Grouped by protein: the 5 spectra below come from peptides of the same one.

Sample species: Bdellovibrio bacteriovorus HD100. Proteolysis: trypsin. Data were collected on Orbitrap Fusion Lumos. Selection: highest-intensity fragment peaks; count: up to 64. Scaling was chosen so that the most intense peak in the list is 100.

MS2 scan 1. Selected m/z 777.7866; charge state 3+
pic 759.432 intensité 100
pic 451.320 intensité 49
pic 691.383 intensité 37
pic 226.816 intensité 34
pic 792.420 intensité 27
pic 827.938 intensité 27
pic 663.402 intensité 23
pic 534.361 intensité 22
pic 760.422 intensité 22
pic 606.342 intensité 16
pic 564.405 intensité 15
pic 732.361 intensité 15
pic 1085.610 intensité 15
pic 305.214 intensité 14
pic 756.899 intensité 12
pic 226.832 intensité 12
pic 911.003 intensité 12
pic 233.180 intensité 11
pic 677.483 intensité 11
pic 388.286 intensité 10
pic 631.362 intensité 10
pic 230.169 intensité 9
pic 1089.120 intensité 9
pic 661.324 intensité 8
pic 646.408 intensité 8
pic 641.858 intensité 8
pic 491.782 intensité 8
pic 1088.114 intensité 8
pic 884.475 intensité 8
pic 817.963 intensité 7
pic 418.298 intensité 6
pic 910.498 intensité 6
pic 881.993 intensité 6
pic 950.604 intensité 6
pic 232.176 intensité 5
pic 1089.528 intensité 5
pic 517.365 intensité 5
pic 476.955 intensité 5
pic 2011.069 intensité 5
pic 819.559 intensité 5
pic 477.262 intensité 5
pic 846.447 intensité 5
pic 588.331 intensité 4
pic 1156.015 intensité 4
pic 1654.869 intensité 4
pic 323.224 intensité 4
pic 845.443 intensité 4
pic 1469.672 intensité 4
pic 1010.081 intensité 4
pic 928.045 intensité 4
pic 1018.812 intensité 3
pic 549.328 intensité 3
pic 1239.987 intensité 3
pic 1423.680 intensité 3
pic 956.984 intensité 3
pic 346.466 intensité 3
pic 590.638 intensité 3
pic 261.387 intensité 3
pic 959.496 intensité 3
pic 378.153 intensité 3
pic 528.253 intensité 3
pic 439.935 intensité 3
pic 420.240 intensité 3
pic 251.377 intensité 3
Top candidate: [+304.2071]-GDK[+304.2071]ASQADMAALIK[+304.2071] 99%
Assignments:
pic 759.432 intensité 100 unassigned
pic 451.320 intensité 49 y1
pic 691.383 intensité 37 b8++
pic 226.816 intensité 34 unassigned
pic 792.420 intensité 27 b10++
pic 827.938 intensité 27 b11++
pic 663.402 intensité 23 unassigned
pic 534.361 intensité 22 unassigned
pic 760.422 intensité 22 unassigned
pic 606.342 intensité 16 unassigned
pic 564.405 intensité 15 y2
pic 732.361 intensité 15 unassigned
pic 1085.610 intensité 15 unassigned
pic 305.214 intensité 14 intact tag
pic 756.899 intensité 12 b9++
pic 226.832 intensité 12 unassigned
pic 911.003 intensité 12 unassigned
pic 233.180 intensité 11 unassigned
pic 677.483 intensité 11 y3
pic 388.286 intensité 10 unassigned
pic 631.362 intensité 10 unassigned
pic 230.169 intensité 9 unassigned
pic 1089.120 intensité 9 unassigned
pic 661.324 intensité 8 unassigned
pic 646.408 intensité 8 unassigned
pic 641.858 intensité 8 unassigned
pic 491.782 intensité 8 unassigned
pic 1088.114 intensité 8 unassigned
pic 884.475 intensité 8 b12++
pic 817.963 intensité 7 unassigned
pic 418.298 intensité 6 unassigned
pic 910.498 intensité 6 unassigned
pic 881.993 intensité 6 unassigned
pic 950.604 intensité 6 y6
pic 232.176 intensité 5 unassigned
pic 1089.528 intensité 5 unassigned
pic 517.365 intensité 5 unassigned
pic 476.955 intensité 5 unassigned
pic 2011.069 intensité 5 unassigned
pic 819.559 intensité 5 y5
pic 477.262 intensité 5 b2
pic 846.447 intensité 5 unassigned
pic 588.331 intensité 4 unassigned
pic 1156.015 intensité 4 unassigned
pic 1654.869 intensité 4 b11
pic 323.224 intensité 4 unassigned
pic 845.443 intensité 4 unassigned
pic 1469.672 intensité 4 unassigned
pic 1010.081 intensité 4 unassigned
pic 928.045 intensité 4 y12++
pic 1018.812 intensité 3 unassigned
pic 549.328 intensité 3 unassigned
pic 1239.987 intensité 3 unassigned
pic 1423.680 intensité 3 unassigned
pic 956.984 intensité 3 unassigned
pic 346.466 intensité 3 unassigned
pic 590.638 intensité 3 unassigned
pic 261.387 intensité 3 unassigned
pic 959.496 intensité 3 unassigned
pic 378.153 intensité 3 unassigned
pic 528.253 intensité 3 unassigned
pic 439.935 intensité 3 unassigned
pic 420.240 intensité 3 unassigned
pic 251.377 intensité 3 unassigned

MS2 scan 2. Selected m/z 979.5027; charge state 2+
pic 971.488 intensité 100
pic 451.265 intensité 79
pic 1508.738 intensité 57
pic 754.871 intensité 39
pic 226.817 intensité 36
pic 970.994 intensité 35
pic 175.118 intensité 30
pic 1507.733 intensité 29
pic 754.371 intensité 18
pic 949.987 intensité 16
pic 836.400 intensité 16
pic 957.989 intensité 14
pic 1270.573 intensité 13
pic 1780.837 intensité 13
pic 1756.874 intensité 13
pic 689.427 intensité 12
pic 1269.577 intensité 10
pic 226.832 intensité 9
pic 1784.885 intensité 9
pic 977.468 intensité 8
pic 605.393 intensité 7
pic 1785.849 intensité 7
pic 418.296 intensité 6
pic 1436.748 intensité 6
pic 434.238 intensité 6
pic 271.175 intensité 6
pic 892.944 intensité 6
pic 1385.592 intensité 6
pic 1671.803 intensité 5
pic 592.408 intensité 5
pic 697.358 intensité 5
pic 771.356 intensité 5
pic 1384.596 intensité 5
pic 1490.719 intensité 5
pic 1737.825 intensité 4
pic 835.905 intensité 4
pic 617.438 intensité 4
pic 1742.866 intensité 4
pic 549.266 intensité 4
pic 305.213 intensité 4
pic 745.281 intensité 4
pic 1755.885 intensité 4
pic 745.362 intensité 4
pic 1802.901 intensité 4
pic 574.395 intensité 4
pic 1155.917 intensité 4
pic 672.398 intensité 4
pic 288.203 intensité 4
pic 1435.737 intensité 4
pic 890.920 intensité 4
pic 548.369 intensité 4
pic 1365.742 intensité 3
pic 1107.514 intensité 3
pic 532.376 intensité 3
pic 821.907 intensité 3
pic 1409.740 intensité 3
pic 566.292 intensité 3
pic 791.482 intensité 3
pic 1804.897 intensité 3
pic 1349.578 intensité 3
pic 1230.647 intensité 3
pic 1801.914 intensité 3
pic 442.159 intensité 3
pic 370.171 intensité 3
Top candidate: [+304.2071]-LRDYETFYDYLR 99%
Assignments:
pic 971.488 intensité 100 unassigned
pic 451.265 intensité 79 y3
pic 1508.738 intensité 57 unassigned
pic 754.871 intensité 39 unassigned
pic 226.817 intensité 36 unassigned
pic 970.994 intensité 35 precursor-NH3++
pic 175.118 intensité 30 y1
pic 1507.733 intensité 29 b9
pic 754.371 intensité 18 b9++
pic 949.987 intensité 16 unassigned
pic 836.400 intensité 16 unassigned
pic 957.989 intensité 14 unassigned
pic 1270.573 intensité 13 y9 isotope
pic 1780.837 intensité 13 unassigned
pic 1756.874 intensité 13 unassigned
pic 689.427 intensité 12 b3
pic 1269.577 intensité 10 y9
pic 226.832 intensité 9 unassigned
pic 1784.885 intensité 9 unassigned
pic 977.468 intensité 8 y7
pic 605.393 intensité 7 unassigned
pic 1785.849 intensité 7 unassigned
pic 418.296 intensité 6 b1
pic 1436.748 intensité 6 unassigned
pic 434.238 intensité 6 y3-NH3
pic 271.175 intensité 6 y2-NH3
pic 892.944 intensité 6 unassigned
pic 1385.592 intensité 6 y10 isotope
pic 1671.803 intensité 5 unassigned
pic 592.408 intensité 5 unassigned
pic 697.358 intensité 5 unassigned
pic 771.356 intensité 5 unassigned
pic 1384.596 intensité 5 y10
pic 1490.719 intensité 5 b9-NH3
pic 1737.825 intensité 4 unassigned
pic 835.905 intensité 4 b10++
pic 617.438 intensité 4 unassigned
pic 1742.866 intensité 4 unassigned
pic 549.266 intensité 4 y4-NH3
pic 305.213 intensité 4 intact tag
pic 745.281 intensité 4 unassigned
pic 1755.885 intensité 4 unassigned
pic 745.362 intensité 4 b9-H2O++
pic 1802.901 intensité 4 unassigned
pic 574.395 intensité 4 b2
pic 1155.917 intensité 4 unassigned
pic 672.398 intensité 4 b3-NH3
pic 288.203 intensité 4 y2
pic 1435.737 intensité 4 unassigned
pic 890.920 intensité 4 unassigned
pic 548.369 intensité 4 unassigned
pic 1365.742 intensité 3 unassigned
pic 1107.514 intensité 3 unassigned
pic 532.376 intensité 3 unassigned
pic 821.907 intensité 3 unassigned
pic 1409.740 intensité 3 unassigned
pic 566.292 intensité 3 y4
pic 791.482 intensité 3 unassigned
pic 1804.897 intensité 3 unassigned
pic 1349.578 intensité 3 unassigned
pic 1230.647 intensité 3 unassigned
pic 1801.914 intensité 3 unassigned
pic 442.159 intensité 3 int. YDY
pic 370.171 intensité 3 unassigned

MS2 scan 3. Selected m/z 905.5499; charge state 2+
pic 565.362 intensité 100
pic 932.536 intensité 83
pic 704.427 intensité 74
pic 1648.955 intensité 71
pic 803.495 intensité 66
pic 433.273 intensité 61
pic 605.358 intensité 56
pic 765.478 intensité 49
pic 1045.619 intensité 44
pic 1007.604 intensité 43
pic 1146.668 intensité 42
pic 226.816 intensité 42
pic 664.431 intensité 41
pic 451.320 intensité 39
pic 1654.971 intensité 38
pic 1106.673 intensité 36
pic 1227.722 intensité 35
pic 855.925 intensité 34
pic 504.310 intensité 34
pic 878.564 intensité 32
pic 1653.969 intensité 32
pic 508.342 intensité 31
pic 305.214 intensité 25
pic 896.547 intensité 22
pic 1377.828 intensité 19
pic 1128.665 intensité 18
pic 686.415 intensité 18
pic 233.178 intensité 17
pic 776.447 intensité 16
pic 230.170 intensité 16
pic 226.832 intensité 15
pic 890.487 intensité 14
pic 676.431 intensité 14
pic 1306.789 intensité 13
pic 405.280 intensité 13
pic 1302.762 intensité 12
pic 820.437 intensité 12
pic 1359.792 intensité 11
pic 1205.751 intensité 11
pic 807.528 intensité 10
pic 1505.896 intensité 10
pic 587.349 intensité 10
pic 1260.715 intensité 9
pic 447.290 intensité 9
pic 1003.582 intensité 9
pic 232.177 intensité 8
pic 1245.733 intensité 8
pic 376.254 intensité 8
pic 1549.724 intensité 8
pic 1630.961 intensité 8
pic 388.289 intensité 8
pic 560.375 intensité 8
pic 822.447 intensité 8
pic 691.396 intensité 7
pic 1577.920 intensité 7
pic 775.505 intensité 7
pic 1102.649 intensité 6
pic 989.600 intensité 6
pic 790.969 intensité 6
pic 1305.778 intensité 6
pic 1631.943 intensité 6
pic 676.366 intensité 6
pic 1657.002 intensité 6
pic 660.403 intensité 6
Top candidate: [+304.2071]-QATVVELTVGGK[+304.2071] 99%
Assignments:
pic 565.362 intensité 100 y3
pic 932.536 intensité 83 b6
pic 704.427 intensité 74 b4
pic 1648.955 intensité 71 unassigned
pic 803.495 intensité 66 b5
pic 433.273 intensité 61 b1
pic 605.358 intensité 56 b3
pic 765.478 intensité 49 y5
pic 1045.619 intensité 44 b7
pic 1007.604 intensité 43 y7
pic 1146.668 intensité 42 b8
pic 226.816 intensité 42 unassigned
pic 664.431 intensité 41 y4
pic 451.320 intensité 39 y1
pic 1654.971 intensité 38 unassigned
pic 1106.673 intensité 36 y8
pic 1227.722 intensité 35 b9-H2O
pic 855.925 intensité 34 unassigned
pic 504.310 intensité 34 b2
pic 878.564 intensité 32 y6
pic 1653.969 intensité 32 unassigned
pic 508.342 intensité 31 y2
pic 305.214 intensité 25 intact tag
pic 896.547 intensité 22 precursor-H2O++
pic 1377.828 intensité 19 y11
pic 1128.665 intensité 18 b8-H2O
pic 686.415 intensité 18 b4-H2O
pic 233.178 intensité 17 unassigned
pic 776.447 intensité 16 unassigned
pic 230.170 intensité 16 unassigned
pic 226.832 intensité 15 unassigned
pic 890.487 intensité 14 unassigned
pic 676.431 intensité 14 a4
pic 1306.789 intensité 13 y10
pic 405.280 intensité 13 a1
pic 1302.762 intensité 12 b10
pic 820.437 intensité 12 unassigned
pic 1359.792 intensité 11 b11
pic 1205.751 intensité 11 y9
pic 807.528 intensité 10 unassigned
pic 1505.896 intensité 10 unassigned
pic 587.349 intensité 10 b3-H2O
pic 1260.715 intensité 9 unassigned
pic 447.290 intensité 9 unassigned
pic 1003.582 intensité 9 unassigned
pic 232.177 intensité 8 unassigned
pic 1245.733 intensité 8 b9
pic 376.254 intensité 8 unassigned
pic 1549.724 intensité 8 unassigned
pic 1630.961 intensité 8 unassigned
pic 388.289 intensité 8 unassigned
pic 560.375 intensité 8 unassigned
pic 822.447 intensité 8 unassigned
pic 691.396 intensité 7 unassigned
pic 1577.920 intensité 7 unassigned
pic 775.505 intensité 7 a5
pic 1102.649 intensité 6 unassigned
pic 989.600 intensité 6 y7-H2O
pic 790.969 intensité 6 unassigned
pic 1305.778 intensité 6 unassigned
pic 1631.943 intensité 6 unassigned
pic 676.366 intensité 6 unassigned
pic 1657.002 intensité 6 unassigned
pic 660.403 intensité 6 unassigned

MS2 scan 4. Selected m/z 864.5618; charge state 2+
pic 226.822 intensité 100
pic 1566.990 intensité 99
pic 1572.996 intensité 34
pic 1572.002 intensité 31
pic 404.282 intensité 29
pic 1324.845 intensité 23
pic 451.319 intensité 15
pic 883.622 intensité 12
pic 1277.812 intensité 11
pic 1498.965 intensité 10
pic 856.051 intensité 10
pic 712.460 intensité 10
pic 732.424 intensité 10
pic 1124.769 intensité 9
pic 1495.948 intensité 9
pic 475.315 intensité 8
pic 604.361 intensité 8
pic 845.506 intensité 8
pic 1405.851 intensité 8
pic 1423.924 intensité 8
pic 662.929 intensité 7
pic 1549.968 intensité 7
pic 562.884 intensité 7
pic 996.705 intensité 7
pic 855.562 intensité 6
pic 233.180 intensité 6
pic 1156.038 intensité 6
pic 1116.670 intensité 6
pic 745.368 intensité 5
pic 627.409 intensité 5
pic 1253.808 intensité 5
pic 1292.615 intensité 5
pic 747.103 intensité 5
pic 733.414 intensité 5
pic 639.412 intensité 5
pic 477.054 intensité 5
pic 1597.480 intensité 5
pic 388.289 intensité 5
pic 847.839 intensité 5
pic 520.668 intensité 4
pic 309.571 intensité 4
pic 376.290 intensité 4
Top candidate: [+304.2071]-VAEQLK[+304.2071]K[+304.2071] 99%
Assignments:
pic 226.822 intensité 100 unassigned
pic 1566.990 intensité 99 unassigned
pic 1572.996 intensité 34 unassigned
pic 1572.002 intensité 31 unassigned
pic 404.282 intensité 29 b1
pic 1324.845 intensité 23 y6
pic 451.319 intensité 15 y1
pic 883.622 intensité 12 y2
pic 1277.812 intensité 11 b6
pic 1498.965 intensité 10 unassigned
pic 856.051 intensité 10 precursor-NH3++
pic 712.460 intensité 10 unassigned
pic 732.424 intensité 10 b4
pic 1124.769 intensité 9 y4
pic 1495.948 intensité 9 unassigned
pic 475.315 intensité 8 b2
pic 604.361 intensité 8 b3
pic 845.506 intensité 8 b5
pic 1405.851 intensité 8 unassigned
pic 1423.924 intensité 8 unassigned
pic 662.929 intensité 7 y6++
pic 1549.968 intensité 7 unassigned
pic 562.884 intensité 7 y4++
pic 996.705 intensité 7 y3
pic 855.562 intensité 6 precursor-H2O++
pic 233.180 intensité 6 unassigned
pic 1156.038 intensité 6 unassigned
pic 1116.670 intensité 6 unassigned
pic 745.368 intensité 5 unassigned
pic 627.409 intensité 5 y5++
pic 1253.808 intensité 5 y5
pic 1292.615 intensité 5 unassigned
pic 747.103 intensité 5 unassigned
pic 733.414 intensité 5 unassigned
pic 639.412 intensité 5 b6++
pic 477.054 intensité 5 unassigned
pic 1597.480 intensité 5 unassigned
pic 388.289 intensité 5 unassigned
pic 847.839 intensité 5 unassigned
pic 520.668 intensité 4 unassigned
pic 309.571 intensité 4 unassigned
pic 376.290 intensité 4 a1

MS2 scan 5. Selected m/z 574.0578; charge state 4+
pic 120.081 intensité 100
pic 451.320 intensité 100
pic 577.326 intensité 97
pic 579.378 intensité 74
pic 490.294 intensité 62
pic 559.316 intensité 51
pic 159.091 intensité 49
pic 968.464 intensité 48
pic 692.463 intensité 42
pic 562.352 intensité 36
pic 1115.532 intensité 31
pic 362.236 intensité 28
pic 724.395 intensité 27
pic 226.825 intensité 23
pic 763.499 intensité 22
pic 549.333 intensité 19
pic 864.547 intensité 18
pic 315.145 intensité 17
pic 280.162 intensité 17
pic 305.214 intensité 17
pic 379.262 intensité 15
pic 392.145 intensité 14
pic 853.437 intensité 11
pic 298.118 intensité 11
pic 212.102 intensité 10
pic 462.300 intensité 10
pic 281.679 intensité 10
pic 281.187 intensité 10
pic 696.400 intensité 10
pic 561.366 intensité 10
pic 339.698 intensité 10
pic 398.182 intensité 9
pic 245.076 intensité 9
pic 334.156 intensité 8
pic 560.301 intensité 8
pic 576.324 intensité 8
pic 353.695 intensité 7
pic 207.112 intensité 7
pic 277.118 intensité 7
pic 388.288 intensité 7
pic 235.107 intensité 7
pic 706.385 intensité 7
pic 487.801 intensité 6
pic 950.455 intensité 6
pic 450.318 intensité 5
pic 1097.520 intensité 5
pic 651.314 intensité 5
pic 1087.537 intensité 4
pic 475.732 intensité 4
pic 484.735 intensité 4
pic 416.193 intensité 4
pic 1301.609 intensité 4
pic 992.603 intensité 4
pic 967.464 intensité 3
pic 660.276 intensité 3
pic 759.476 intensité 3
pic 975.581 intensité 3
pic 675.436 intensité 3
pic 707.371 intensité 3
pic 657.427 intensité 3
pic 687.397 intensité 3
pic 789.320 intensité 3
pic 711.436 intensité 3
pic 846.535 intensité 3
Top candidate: [+304.2071]-GQSFEDFWQTALQK[+304.2071] 99%
Assignments:
pic 120.081 intensité 100 immonium F
pic 451.320 intensité 100 y1
pic 577.326 intensité 97 b3
pic 579.378 intensité 74 y2
pic 490.294 intensité 62 b2
pic 559.316 intensité 51 b3-H2O
pic 159.091 intensité 49 immonium W
pic 968.464 intensité 48 b6
pic 692.463 intensité 42 y3
pic 562.352 intensité 36 y2-NH3
pic 1115.532 intensité 31 b7
pic 362.236 intensité 28 b1
pic 724.395 intensité 27 b4
pic 226.825 intensité 23 unassigned
pic 763.499 intensité 22 y4
pic 549.333 intensité 19 a3
pic 864.547 intensité 18 y5
pic 315.145 intensité 17 int. WQ
pic 280.162 intensité 17 unassigned
pic 305.214 intensité 17 intact tag
pic 379.262 intensité 15 unassigned
pic 392.145 intensité 14 int. FED
pic 853.437 intensité 11 b5
pic 298.118 intensité 11 unassigned
pic 212.102 intensité 10 unassigned
pic 462.300 intensité 10 a2
pic 281.679 intensité 10 y2-NH3++
pic 281.187 intensité 10 unassigned
pic 696.400 intensité 10 a4
pic 561.366 intensité 10 y2-H2O
pic 339.698 intensité 10 unassigned
pic 398.182 intensité 9 int. WQT-H2O
pic 245.076 intensité 9 int. ED
pic 334.156 intensité 8 int. FW
pic 560.301 intensité 8 b3-NH3
pic 576.324 intensité 8 unassigned
pic 353.695 intensité 7 unassigned
pic 207.112 intensité 7 int. SF-CO
pic 277.118 intensité 7 int. FE
pic 388.288 intensité 7 unassigned
pic 235.107 intensité 7 int. SF
pic 706.385 intensité 7 b4-H2O
pic 487.801 intensité 6 y6-H2O++
pic 950.455 intensité 6 b6-H2O
pic 450.318 intensité 5 unassigned
pic 1097.520 intensité 5 b7-H2O
pic 651.314 intensité 5 unassigned
pic 1087.537 intensité 4 a7
pic 475.732 intensité 4 unassigned
pic 484.735 intensité 4 unassigned
pic 416.193 intensité 4 int. WQT
pic 1301.609 intensité 4 b8
pic 992.603 intensité 4 y6
pic 967.464 intensité 3 unassigned
pic 660.276 intensité 3 unassigned
pic 759.476 intensité 3 unassigned
pic 975.581 intensité 3 y6-NH3
pic 675.436 intensité 3 y3-NH3
pic 707.371 intensité 3 b4-NH3
pic 657.427 intensité 3 unassigned
pic 687.397 intensité 3 unassigned
pic 789.320 intensité 3 unassigned
pic 711.436 intensité 3 unassigned
pic 846.535 intensité 3 y5-H2O

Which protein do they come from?
Molybdopterin oxidoreductase, iron-sulfur binding subunit (hmoA, Q6MML9).

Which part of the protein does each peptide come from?
VAEQLKK (180-186), GDKASQADMAALIK (414-427), LRDYETFYDYLR (535-546), GQSFEDFWQTALQK (560-573), QATVVELTVGGK (656-667).

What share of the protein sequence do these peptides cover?
59 of the 1033 residues, or 6%.